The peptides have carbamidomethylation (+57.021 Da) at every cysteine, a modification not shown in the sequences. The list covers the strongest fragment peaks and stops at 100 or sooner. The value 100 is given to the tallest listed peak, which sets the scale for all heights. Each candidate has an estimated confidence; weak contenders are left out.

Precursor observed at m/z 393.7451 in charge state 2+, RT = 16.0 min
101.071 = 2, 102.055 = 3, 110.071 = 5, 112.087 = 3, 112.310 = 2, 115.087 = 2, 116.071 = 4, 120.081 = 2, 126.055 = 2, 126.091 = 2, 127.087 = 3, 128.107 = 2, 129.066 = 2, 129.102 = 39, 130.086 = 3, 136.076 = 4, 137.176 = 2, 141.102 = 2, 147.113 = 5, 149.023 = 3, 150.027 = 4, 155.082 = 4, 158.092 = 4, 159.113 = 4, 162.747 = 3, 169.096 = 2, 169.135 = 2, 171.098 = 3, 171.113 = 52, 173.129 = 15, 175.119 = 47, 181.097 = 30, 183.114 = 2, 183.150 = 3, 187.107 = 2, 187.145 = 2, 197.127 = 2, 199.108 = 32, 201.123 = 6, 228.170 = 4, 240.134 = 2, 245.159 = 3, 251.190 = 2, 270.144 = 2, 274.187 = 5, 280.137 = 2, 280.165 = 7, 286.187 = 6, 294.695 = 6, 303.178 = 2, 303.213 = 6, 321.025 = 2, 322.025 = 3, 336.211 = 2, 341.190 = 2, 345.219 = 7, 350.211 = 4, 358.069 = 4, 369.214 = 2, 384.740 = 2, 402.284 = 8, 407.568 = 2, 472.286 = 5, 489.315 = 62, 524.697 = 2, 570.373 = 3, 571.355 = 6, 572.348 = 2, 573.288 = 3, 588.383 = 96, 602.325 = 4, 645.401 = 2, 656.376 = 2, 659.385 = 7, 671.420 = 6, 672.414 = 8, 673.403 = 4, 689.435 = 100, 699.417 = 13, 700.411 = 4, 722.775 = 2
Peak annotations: y1 175.119; y2 303.213; y3 402.284; y4 489.315; y4 2+ 245.159; y5 588.383; y5 2+ 294.695; y6 689.435; y6 2+ 345.219; b2 199.108; y1-NH3 158.092; y2-NH3 286.187; y4-NH3 472.286; y5-H2O 570.373; y5-NH3 571.355; y6-H2O 671.420; y6-H2O 2+ 336.211; b2-H2O 181.097; b3-H2O 280.165; a2 171.113; precursor-H2O 2+ 384.740; internal VS-CO 159.113; internal VS-H2O 169.096; internal TV-CO 173.129; internal TV-H2O 183.114; internal VS 187.107; internal TV 201.123; internal VK 228.170; imm(R-NH3) 112.087
Rank 1: PTVSVKR [99%]
Molecular formula: C34H63N11O10
Monoisotopic mass: 785.4759 Da
Precursor error: -0.4 ppm
Explained intensity: 73%
Cleavages seen: 6 of 6
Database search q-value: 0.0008
Source protein: Phenylalanine--tRNA ligase beta subunit (FARSB, Q9NSD9)
Taxon: Homo sapiens
Precursor neutral mass: 785.476 Da
Order taken from the database: none

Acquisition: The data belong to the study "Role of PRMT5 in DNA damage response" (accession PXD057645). The sample is from Homo sapiens. Enzyme: trypsin. The spectra come from Orbitrap Exploris 240, and fragmentation was by HCD.